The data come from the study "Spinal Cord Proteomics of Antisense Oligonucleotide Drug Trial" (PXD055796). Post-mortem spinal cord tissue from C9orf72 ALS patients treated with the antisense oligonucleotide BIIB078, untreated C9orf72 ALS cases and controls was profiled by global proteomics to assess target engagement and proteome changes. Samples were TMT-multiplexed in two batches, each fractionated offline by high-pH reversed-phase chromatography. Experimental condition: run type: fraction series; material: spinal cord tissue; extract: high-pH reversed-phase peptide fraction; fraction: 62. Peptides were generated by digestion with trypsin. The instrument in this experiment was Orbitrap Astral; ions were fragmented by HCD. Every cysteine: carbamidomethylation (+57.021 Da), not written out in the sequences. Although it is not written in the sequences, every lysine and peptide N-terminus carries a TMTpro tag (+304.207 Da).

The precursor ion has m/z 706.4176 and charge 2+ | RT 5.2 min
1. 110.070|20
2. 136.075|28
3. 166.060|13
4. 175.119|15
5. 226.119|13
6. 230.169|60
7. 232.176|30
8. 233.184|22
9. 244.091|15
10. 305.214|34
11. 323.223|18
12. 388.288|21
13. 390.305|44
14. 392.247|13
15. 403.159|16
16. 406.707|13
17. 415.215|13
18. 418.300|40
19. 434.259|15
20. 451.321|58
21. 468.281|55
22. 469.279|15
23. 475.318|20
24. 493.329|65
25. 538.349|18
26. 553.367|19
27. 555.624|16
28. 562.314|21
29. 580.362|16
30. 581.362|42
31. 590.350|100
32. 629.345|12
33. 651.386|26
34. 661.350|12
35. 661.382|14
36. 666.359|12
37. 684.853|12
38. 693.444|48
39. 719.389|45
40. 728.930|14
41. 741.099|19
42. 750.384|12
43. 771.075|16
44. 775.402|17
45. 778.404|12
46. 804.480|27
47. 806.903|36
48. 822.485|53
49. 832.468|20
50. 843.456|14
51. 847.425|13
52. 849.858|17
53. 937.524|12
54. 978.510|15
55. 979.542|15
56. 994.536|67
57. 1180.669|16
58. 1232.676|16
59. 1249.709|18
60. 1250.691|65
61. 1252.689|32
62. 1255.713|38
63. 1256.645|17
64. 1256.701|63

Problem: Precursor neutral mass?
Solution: 1410.821 Da; that is (m/z − 1.00728) times 2.

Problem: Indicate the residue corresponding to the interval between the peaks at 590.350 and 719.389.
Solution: Subtraction gives 129.039, which matches the residue mass of glutamate (E) (129.043).

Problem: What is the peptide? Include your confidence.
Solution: IGN(deam)ELEK
Reliability: very strong

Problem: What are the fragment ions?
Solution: 305.214 is intact tag; 390.305 is a1; 418.300 is b1; 451.321 is y1; 475.318 is b2; 580.362 is y2; 590.350 is b3; 693.444 is y3; 719.389 is b4; 804.480 is y4-H2O; 822.485 is y4; 832.468 is b5; 937.524 is y5; 994.536 is y6

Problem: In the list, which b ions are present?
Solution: b1, b2, b3, b4 and b5.

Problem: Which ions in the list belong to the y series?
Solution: y1, y2, y3, y4, y5 and y6.